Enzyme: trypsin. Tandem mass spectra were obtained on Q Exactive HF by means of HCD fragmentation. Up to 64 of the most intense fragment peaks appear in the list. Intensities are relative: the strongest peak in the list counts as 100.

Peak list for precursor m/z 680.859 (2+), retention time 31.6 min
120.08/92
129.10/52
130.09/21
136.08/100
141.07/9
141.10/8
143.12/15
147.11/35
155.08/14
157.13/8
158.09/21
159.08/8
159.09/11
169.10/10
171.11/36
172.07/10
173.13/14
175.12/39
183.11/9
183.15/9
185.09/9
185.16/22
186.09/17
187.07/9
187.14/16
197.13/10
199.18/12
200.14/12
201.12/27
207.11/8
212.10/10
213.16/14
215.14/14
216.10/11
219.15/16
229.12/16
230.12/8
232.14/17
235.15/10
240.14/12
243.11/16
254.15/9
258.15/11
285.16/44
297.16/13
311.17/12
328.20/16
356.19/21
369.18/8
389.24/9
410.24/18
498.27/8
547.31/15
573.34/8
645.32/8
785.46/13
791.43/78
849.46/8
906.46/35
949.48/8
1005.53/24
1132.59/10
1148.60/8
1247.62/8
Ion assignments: y1 147.11 | y3 389.24 | y5 547.31 | y7 791.43 | y8 906.46 | y9 1005.53 | y12 1247.62 | b2 171.11 | b3 285.16 | b4 356.19 | y1-18 129.10 | y1-17 130.09 | y2-18 258.15 | a2 143.12 | a4 328.20 | internal GNA 243.11 | imm. F 120.08
Possible identities:
1. LGNAVDPFGTIEK (0.99)
Modified residues: none | Formula: C61H97N15O20 | Calculated monoisotopic mass: 1359.7034 Da | Intensity explained: 44% | Backbone bonds with an ion: 9 of 12 | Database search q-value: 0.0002 | Stretches of unproven order: P7-F8, G9-T10, I11-E12